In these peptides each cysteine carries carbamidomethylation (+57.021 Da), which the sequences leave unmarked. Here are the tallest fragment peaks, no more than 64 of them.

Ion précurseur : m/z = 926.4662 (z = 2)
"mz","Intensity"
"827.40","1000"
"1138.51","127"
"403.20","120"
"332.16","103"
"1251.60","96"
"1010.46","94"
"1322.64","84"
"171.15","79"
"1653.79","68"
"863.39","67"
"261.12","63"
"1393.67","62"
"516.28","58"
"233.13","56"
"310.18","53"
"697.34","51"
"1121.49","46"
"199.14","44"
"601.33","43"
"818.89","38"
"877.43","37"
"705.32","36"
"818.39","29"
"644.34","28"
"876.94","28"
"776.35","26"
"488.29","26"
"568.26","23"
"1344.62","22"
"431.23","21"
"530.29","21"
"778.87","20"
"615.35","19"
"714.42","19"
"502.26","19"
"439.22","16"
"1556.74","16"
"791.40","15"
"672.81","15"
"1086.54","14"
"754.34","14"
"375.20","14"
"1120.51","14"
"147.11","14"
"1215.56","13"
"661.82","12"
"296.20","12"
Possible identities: {"VVPYAAIQFSAHEEYK": "secure, 99%"}
Modified residues: none | Molecular formula: C87H126N20O25 | Precursor mass error: -1.3 ppm | Explained intensity: 94% | Order taken from the database: none
Annotation: y_1 = 147.11 | y_2 = 310.18 | y_3 = 439.22 | y_4 = 568.26 | y_5 = 705.32 | y_6 = 776.35 | y_7 = 863.39 | y_8 = 1010.46 | y_9 = 1138.51 | y_10 = 1251.60 | y_11 = 1322.64 | y_11²⁺ = 661.82 | y_12 = 1393.67 | y_12²⁺ = 697.34 | y_13 = 1556.74 | y_13²⁺ = 778.87 | y_14 = 1653.79 | y_14²⁺ = 827.40 | y_15²⁺ = 876.94 | b_2 = 199.14 | b_3 = 296.20 | b_5 = 530.29 | b_6 = 601.33 | b_7 = 714.42 | y_9-H2O = 1120.51 | y_9-NH3 = 1121.49 | y_14-H2O²⁺ = 818.39 | y_14-NH3²⁺ = 818.89 | a_2 = 171.15 | internal-PY-CO = 233.13 | internal-PY = 261.12 | internal-PYA = 332.16 | internal-PYAA = 403.20 | internal-VPYA = 431.23 | internal-PYAAI = 516.28 | internal-PYAAIQ = 644.34 | y_15²⁺ iso1 = 877.43

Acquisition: Recorded for this sample: run type: standard. Fragmentation mode: HCD. No biological sample was used; the peptides were synthesised.